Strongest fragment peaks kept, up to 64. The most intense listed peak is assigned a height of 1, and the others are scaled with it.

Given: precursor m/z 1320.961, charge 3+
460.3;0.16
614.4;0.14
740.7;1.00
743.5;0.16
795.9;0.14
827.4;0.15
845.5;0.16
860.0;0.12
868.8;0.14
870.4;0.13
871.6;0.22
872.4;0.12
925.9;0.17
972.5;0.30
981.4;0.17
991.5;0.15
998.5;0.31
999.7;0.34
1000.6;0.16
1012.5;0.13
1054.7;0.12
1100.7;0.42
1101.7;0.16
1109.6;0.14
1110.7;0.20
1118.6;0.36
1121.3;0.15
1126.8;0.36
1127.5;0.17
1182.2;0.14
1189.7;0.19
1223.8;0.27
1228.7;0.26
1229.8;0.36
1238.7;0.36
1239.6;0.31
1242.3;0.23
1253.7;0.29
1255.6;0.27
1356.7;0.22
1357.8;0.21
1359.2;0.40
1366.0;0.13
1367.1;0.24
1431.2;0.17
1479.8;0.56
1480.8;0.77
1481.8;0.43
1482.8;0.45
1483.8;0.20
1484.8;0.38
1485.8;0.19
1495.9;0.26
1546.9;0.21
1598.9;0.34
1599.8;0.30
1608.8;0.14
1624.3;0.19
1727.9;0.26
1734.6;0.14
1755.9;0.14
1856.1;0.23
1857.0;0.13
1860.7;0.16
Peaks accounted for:
460.3 → b4
614.4 → y5
743.5 → y6
827.4 → b7-NH3
871.6 → y7
925.9 → y15++
972.5 → b8
999.7 → y8
1000.6 → y8 isotope
1100.7 → b9
1101.7 → b9 isotope
1110.7 → y9-NH3
1182.2 → y19++
1228.7 → b10
1238.7 → y10-NH3 or y20++
1255.6 → y10
1356.7 → b11
1357.8 → b11 isotope
1367.1 → y22++
1431.2 → y23++
1480.8 → y12
1484.8 → b12
1485.8 → b12 isotope
1598.9 → b13
1599.8 → b13 isotope
1608.8 → y13
Sequence: FQALQQQQQQQQNQQQQNQQPQQQQQQ(deam)QQNPK
Est. probability: 0.30
Alternative assignments: FQALQQQQQQQQNQQQQNQQPQQQQQQQQN(deam)PK (0.20); FQALQQQQQQQQNQQQQNQQPQQQQ(deam)QQQQNPK (0.10); FQALQQQQQQQQNQQQQNQQPQQQQQQQQ(deam)NPK (0.10)
Neutral mass: 3959.861 Da

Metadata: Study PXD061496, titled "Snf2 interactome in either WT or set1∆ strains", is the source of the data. The sample was taken from Saccharomyces cerevisiae. Recorded for this sample: material: Snf2-GFP affinity purification; extract: GFP nanobody pull-down, in-gel trypsin digest. The protease used was trypsin. MS/MS acquired on Orbitrap Fusion. Fragments were measured at unit resolution, so match them within 0.5 m/z.